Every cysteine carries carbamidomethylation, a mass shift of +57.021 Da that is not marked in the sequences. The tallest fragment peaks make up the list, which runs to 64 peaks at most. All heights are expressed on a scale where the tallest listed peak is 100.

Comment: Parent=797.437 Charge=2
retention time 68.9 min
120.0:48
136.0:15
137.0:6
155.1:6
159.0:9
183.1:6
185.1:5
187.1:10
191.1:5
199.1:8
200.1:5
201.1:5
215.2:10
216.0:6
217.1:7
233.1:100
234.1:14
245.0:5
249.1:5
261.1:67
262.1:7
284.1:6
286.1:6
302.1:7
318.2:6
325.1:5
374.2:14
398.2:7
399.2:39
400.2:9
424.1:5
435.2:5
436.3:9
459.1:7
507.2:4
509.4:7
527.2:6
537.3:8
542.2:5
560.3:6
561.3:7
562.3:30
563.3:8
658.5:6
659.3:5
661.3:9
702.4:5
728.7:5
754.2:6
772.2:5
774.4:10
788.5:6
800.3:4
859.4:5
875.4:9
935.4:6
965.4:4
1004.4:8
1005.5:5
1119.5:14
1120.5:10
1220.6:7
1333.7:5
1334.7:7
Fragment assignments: 136.0 -> immonium Y, 155.1 -> y_1, 233.1 -> a_2, 261.1 -> b_2, 284.1 -> y_2-H2O, 302.1 -> y_2, 374.2 -> b_3, 399.2 -> y_3, 400.2 -> y_3 isotope, 560.3 -> y_9²⁺, 562.3 -> y_4, 563.3 -> y_4 isotope, 661.3 -> y_5, 774.4 -> y_6, 788.5 -> parent-H2O²⁺, 875.4 -> y_7, 1119.5 -> y_9, 1120.5 -> y_9 isotope, 1220.6 -> y_10, 1333.7 -> y_11
Proposed peptide: FILTDETLVYPFK(+8), near certain
Monoisotopic mass: 1592.8581 Da | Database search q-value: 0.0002 | Protein match: Pentafunctional AROM polypeptide (ARO1, P08566) | Taxon: Saccharomyces cerevisiae

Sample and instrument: This sample is of Saccharomyces cerevisiae origin. Sample conditions: material: chromatin fraction. Proteins were digested with trypsin. Instrument: Orbitrap Fusion (fragmentation by HCD). The fragment scans are low resolution (about ±0.5 m/z).